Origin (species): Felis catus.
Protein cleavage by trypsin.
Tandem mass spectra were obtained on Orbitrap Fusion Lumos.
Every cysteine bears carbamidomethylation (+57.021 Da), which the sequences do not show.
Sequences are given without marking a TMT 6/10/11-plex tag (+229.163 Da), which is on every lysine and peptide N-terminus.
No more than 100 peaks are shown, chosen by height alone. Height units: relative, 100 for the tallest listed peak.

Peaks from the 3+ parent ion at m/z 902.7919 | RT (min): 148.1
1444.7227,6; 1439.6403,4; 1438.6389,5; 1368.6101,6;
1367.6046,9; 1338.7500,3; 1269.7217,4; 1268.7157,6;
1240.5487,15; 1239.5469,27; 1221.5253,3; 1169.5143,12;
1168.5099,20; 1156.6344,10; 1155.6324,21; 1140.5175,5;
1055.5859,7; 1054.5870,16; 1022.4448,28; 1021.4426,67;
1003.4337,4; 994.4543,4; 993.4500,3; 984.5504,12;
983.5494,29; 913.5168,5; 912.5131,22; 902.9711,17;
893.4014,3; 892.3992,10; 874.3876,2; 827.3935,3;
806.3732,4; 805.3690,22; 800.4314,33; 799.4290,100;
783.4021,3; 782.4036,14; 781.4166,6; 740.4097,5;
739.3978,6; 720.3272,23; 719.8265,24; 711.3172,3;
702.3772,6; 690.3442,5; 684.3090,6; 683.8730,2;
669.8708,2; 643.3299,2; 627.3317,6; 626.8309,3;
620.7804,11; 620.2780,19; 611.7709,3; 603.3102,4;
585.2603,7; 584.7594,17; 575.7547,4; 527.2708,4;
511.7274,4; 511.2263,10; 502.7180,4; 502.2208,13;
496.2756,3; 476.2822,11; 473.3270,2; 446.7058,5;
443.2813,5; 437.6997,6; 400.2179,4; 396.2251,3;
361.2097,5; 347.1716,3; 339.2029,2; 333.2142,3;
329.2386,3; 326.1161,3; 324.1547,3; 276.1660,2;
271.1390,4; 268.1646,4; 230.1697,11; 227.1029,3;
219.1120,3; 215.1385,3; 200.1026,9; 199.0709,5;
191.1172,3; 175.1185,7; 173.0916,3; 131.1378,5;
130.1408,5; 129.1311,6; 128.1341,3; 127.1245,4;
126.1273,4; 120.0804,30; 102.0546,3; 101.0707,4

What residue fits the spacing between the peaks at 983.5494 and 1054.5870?
Spacing 71.0376 -> alanine (A), residue mass 71.0371.

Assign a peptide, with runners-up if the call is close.
VNCSDSEFAQALTAAIPPESLTR [very strong]

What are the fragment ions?
  101.0707 Imm-Q
  102.0546 Imm-E
  120.0804 Imm-F
  126.1273 reporter
  127.1245 reporter
  128.1341 reporter
  129.1311 reporter
  130.1408 reporter
  131.1378 reporter
  173.0916 int TA
  175.1185 y1
  191.1172 int FA-CO
  200.1026 int AQ
  215.1385 int LT
  219.1120 int FA
  227.1029 int PE
  230.1697 cleaved tag
  271.1390 int AQA
  276.1660 y2
  324.1547 int PPE
  329.2386 b1
  347.1716 int FAQ
  400.2179 y7++
  443.2813 b2
  476.2822 y4
  603.3102 b3
  690.3442 b4
  702.3772 y6
  781.4166 y7-H2O
  782.4036 y7-NH3
  783.4021 y7-NH3 M+1
  799.4290 y7
  800.4314 y7 M+1
  805.3690 b5
  806.3732 b5 M+1
  874.3876 b6-H2O
  892.3992 b6
  893.4014 b6 M+1
  912.5131 y8
  913.5168 y8 M+1
  983.5494 y9
  984.5504 y9 M+1
  993.4500 a7
  1003.4337 b7-H2O
  1021.4426 b7
  1022.4448 b7 M+1
  1054.5870 y10
  1055.5859 y10 M+1
  1140.5175 a8
  1155.6324 y11
  1156.6344 y11 M+1
  1168.5099 b8
  1169.5143 b8 M+1
  1239.5469 b9
  1240.5487 b9 M+1
  1268.7157 y12
  1269.7217 y12 M+1
  1367.6046 b10
  1368.6101 b10 M+1
  1438.6389 b11
  1439.6403 b11 M+1

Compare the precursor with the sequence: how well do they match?
The mass error is +0.2 ppm, as the calculated m/z is 902.7917.

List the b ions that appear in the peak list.
b1, b2, b3, b4, b5, b6, b7, b8, b9, b10 and b11.

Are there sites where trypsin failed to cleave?
No, none.